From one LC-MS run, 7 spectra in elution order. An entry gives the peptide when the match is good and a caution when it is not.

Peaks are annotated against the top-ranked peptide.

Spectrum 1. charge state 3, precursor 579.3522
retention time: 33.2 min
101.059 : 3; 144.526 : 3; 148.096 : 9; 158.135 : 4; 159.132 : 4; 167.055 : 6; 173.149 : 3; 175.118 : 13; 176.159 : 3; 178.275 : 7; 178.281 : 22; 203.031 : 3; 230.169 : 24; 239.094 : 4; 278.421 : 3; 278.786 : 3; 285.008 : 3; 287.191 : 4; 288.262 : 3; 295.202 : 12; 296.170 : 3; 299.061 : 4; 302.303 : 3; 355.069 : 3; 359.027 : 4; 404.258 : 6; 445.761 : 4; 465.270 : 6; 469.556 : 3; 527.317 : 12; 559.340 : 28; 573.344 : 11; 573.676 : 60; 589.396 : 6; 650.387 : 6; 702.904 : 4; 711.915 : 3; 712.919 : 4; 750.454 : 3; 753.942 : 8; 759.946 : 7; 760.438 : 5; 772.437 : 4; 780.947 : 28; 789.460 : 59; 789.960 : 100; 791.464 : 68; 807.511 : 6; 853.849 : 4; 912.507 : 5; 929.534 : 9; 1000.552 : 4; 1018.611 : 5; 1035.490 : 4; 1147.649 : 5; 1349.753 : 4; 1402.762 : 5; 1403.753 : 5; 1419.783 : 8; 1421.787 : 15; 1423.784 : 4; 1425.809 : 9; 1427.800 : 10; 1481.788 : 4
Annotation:
175.118,y1
589.396,y3
295.202,y3^2+
929.534,y6
465.270,y6^2+
287.191,b1
807.511,b3
404.258,b3^2+
1018.611,b5
1147.649,b6
912.507,y6-NH3
573.344,prec-H2O^3+
573.676,prec-NH3^3+
230.169,whole tag
Match: (tmt)-GYK(tmt)PNEGK(tmt)R
Match confidence: tentative

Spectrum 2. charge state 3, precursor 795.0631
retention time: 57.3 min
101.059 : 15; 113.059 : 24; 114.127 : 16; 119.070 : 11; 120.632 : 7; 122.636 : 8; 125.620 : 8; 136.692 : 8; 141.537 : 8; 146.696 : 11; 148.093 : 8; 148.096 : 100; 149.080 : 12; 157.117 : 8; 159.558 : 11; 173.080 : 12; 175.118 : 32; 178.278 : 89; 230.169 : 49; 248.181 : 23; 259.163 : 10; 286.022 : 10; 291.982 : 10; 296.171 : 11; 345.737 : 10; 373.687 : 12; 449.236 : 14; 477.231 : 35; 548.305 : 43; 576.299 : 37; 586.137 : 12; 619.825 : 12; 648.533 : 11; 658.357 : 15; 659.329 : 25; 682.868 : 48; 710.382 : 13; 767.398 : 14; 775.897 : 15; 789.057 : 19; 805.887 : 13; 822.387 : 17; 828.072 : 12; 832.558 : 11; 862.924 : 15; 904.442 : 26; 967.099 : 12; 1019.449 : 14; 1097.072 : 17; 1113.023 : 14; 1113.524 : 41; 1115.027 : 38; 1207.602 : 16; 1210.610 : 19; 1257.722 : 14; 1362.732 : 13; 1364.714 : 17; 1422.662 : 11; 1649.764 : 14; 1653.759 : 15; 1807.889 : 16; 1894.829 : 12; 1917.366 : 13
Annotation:
175.118,y1
659.329,y5
822.387,y6
1364.714,y9
682.868,y9^2+
775.897,y11^2+
1807.889,y13
904.442,y13^2+
477.231,b2
576.299,b3
1019.449,b7
862.924,b11^2+
449.236,a2
548.305,a3
789.057,prec-H2O^3+
230.169,whole tag
Match: (tmt)-SC(cam)VPC(cam)ADGK(tmt)QYPNLC(cam)R
Match confidence: fairly confident
Modifications: a TMT 6/10/11-plex tag on the N-terminus, carbamidomethylation on C2, carbamidomethylation on C5, a TMT 6/10/11-plex tag on K9 and carbamidomethylation on C15; Protein: Lactotransferrin (LTF, A0A8C0T396); Stretches of unproven order: S1-C2, P4-C5, A6-D7, G8-Q10, P12-C15

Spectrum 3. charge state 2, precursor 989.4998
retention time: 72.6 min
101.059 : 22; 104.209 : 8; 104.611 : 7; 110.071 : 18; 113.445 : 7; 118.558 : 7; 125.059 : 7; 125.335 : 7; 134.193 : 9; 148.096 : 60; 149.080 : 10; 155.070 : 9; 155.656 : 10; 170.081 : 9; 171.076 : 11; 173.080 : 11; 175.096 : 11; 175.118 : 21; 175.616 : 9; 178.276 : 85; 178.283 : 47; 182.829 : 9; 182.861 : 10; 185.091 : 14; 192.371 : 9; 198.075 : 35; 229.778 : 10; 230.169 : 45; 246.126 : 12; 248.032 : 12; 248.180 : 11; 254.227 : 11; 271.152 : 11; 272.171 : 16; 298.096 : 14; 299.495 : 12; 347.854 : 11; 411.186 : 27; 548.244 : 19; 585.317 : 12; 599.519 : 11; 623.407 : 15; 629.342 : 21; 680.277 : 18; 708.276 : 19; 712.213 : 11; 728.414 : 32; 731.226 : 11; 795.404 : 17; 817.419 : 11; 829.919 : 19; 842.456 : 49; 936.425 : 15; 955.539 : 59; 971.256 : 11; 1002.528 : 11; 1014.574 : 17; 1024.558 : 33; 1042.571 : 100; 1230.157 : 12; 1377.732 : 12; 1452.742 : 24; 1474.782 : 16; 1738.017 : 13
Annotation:
936.425,y8
629.342,b5
728.414,b6
842.456,b7
955.539,b8
1042.571,b9
1452.742,b13
795.404,b14^2+
1024.558,b9-H2O
1014.574,a9
411.186,internal PPSE
548.244,internal PPSEH
708.276,internal PPSEHC(cam)
110.071,imm(H)
230.169,whole tag
Match: (tmt)-SGGPTVNLSPPSEHC(cam)IP
Match confidence: fairly confident
Modifications: a TMT 6/10/11-plex tag on the N-terminus and carbamidomethylation on C15; Protein: Prothrombin (F2, A0A8C0SEK6); Stretches of unproven order: S1-T5, P10-E13, C15-P17

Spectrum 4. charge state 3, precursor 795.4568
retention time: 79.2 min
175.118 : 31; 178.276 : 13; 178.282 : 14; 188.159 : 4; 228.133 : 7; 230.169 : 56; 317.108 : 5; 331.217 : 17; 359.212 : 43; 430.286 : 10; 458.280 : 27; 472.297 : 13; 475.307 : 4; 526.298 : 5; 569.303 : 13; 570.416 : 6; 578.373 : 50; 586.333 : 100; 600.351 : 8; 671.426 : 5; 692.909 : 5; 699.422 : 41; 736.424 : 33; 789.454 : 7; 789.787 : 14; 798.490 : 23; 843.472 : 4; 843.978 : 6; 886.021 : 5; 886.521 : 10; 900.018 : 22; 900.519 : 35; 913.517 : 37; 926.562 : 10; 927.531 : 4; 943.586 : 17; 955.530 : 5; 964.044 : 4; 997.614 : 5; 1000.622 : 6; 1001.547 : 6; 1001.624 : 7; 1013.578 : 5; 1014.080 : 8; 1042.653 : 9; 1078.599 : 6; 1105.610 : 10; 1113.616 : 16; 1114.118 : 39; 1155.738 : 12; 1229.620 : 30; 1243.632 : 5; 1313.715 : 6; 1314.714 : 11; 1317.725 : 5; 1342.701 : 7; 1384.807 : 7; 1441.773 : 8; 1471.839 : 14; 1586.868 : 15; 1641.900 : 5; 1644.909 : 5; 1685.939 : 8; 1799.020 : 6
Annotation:
175.118,y1
943.586,y7
472.297,y7^2+
1042.653,y8
1155.738,y9
578.373,y9^2+
1384.807,y12
692.909,y12^2+
1471.839,y13
736.424,y13^2+
1586.868,y14
1685.939,y15
843.472,y15^2+
964.044,y17^2+
1013.578,y18^2+
359.212,b1
458.280,b2
586.333,b3
699.422,b4
798.490,b5
913.517,b6
1229.620,b10
1342.701,b11
1441.773,b12
1799.020,b13
900.018,b13^2+
926.562,y7-NH3
955.530,y17-NH3^2+
331.217,a1
430.286,a2
671.426,a4
1314.714,a11
789.454,prec-H2O^3+
228.133,internal VQ
317.108,internal DSGG
570.416,internal LVK(tmt)
230.169,whole tag
789.787,prec-H2O^3+ isotope
843.978,y15^2+ isotope
900.519,b13^2+ isotope
1014.080,y18^2+ isotope
Match: (tmt)-EVQLVDSGGDLVK(tmt)PGGSLR
Match confidence: leaning

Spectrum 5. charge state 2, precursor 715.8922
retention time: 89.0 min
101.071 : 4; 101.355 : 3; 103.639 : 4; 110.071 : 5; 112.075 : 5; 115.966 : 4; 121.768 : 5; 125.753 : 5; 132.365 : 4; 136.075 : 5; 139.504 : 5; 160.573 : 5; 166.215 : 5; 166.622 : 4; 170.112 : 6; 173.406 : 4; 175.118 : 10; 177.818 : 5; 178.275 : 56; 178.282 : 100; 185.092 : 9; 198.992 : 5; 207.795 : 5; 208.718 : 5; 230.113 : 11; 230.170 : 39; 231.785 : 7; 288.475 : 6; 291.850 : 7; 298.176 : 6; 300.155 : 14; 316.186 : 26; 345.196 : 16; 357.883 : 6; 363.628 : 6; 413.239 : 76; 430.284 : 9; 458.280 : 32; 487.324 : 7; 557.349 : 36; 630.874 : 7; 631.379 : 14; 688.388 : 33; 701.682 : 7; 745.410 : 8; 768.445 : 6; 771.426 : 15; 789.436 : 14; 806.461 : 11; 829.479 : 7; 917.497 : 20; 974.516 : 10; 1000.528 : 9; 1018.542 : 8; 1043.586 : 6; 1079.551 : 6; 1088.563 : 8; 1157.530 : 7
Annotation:
316.186,y3
413.239,y4
345.196,b1
458.280,b2
557.349,b3
688.388,b4
789.436,b5
917.497,b6
1018.542,b7
298.176,y3-H2O
771.426,b5-H2O
1000.528,b7-H2O
430.284,a2
101.071,imm(Q)
230.170,whole tag
Match: (tmt)-DIVMTQTPPSL
Match confidence: confident
Modifications: a TMT 6/10/11-plex tag on the N-terminus; Stretches of unproven order: P9-L11

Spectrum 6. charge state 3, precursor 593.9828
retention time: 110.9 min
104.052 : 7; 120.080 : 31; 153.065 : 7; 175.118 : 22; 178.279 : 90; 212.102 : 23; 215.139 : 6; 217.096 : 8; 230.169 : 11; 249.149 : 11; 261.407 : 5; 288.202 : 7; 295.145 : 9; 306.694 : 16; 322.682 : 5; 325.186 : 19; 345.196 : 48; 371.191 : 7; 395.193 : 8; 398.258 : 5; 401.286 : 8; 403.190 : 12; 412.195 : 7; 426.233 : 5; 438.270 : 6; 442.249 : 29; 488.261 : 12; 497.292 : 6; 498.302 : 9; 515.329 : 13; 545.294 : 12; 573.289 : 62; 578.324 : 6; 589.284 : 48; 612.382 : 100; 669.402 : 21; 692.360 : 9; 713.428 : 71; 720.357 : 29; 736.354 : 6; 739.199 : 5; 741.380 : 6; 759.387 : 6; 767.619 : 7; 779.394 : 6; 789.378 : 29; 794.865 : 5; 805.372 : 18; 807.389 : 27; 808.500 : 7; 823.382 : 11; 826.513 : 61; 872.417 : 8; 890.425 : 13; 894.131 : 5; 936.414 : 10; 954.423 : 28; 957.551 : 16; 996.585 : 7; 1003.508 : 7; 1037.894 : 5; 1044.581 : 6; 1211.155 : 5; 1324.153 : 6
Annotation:
175.118,y1
288.202,y2
401.286,y3
515.329,y4
612.382,y5
306.694,y5^2+
713.428,y6
826.513,y7
957.551,y8
1044.581,y9
345.196,b1
442.249,b2
589.284,b3
736.354,b4
823.382,b5
954.423,b6
498.302,y4-NH3
808.500,y7-H2O
759.387,b5-CH4SO
805.372,b5-H2O
890.425,b6-CH4SO
936.414,b6-H2O
1003.508,b7-CH4SO
212.102,internal PN
215.139,internal IT
325.186,internal PNI
426.233,internal ITPN
438.270,internal PNIL
104.052,imm(M)
120.080,imm(F)
230.169,whole tag
Match: (tmt)-DPM(ox)FSMITPNILR
Match confidence: confident
Modifications: a TMT 6/10/11-plex tag on the N-terminus and oxidation on M3; Protein: Complement C3 (C3, A0A8C0NYP3); Stretches of unproven order: none

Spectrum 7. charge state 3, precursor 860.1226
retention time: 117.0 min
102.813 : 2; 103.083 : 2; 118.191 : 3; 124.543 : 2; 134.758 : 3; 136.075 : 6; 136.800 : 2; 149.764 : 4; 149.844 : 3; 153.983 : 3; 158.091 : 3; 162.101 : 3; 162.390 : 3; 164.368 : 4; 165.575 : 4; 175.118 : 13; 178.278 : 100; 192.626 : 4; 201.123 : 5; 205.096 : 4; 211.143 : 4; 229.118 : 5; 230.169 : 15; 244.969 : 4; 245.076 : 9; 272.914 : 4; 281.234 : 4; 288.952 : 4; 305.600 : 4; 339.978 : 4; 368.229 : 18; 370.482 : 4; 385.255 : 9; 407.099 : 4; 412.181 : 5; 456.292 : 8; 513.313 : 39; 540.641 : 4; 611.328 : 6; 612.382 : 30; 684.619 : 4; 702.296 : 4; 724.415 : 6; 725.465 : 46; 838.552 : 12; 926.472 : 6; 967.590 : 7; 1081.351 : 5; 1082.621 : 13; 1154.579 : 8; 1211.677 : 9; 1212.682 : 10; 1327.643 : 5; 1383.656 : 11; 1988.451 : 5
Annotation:
175.118,y1
385.255,y3
456.292,y4
513.313,y5
612.382,y6
725.465,y7
838.552,y8
967.590,y9
1082.621,y10
205.096,b2
611.328,b6
724.415,b7
926.472,b9
1154.579,b11
1383.656,b14
158.091,y1-NH3
368.229,y3-NH3
201.123,internal LS
211.143,internal PL
229.118,internal DL
245.076,internal DE
Match: FGGVLHLSDLDGDGLDEIIVGAPLR
Match confidence: confident
Modifications: none; Protein: Phosphatidylinositol-glycan-specific phospholipase D (GPLD1, A0A8P0PCS1); Stretches of unproven order: F1-G2, G3-H6, S8-D9, L10-D11, G12-G14, P23-L24

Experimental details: The study covers Canis lupus familiaris and Angiostrongylus vasorum. The sample: material: serum; health: healthy; tmt channels: Angiostrongylus vasorum ESP-treated and PBS control, 5 dogs each; extract: post-polymer N-terminal peptides (TAILS). The enzyme used for digestion was trypsin. Instrument: Orbitrap Fusion Lumos, HCD.